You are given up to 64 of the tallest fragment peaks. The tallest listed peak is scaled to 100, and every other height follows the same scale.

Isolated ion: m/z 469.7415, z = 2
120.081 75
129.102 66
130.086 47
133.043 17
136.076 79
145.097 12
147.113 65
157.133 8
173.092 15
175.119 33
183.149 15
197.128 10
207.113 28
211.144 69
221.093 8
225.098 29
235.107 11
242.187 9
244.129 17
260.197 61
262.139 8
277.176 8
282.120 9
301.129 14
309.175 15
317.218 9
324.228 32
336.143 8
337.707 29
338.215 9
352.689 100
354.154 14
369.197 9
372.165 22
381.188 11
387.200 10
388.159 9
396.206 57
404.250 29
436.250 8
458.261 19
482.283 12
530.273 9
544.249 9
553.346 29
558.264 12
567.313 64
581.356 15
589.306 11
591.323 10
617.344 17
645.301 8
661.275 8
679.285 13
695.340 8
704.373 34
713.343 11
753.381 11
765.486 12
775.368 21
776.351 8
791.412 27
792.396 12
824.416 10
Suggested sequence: FSHYSGLK - very strong
Molecular formula: C44H63N11O12; Source protein: SERPINE1 mRNA-binding protein 1 (SERBP1, Q8NC51); Position in protein: 204-211; Termini: one end was not made by the enzyme
Fragment matches:
imm(F) 120.081
y(1)-H2O 129.102
y(1)-NH3 130.086
imm(Y) 136.076
y(1) 147.113
a(2) 207.113
internal-SH 225.098
b(2) 235.107
y(2)-H2O 242.187
y(2) 260.197
internal-HY 301.129
y(3) 317.218
y(6)++ 352.689
b(3)-H2O 354.154
b(3) 372.165
y(7)-H2O++ 387.200
internal-SHY 388.159
y(7)++ 396.206
y(4) 404.250
y(5) 567.313
b(6)-H2O 661.275
b(6) 679.285
y(6) 704.373

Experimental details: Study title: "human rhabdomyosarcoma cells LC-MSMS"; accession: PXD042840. Material from Homo sapiens was analysed. Conditions of this sample: run type: blank. Proteolysis: trypsin. Note that the data were acquired on Q Exactive HF with HCD fragmentation.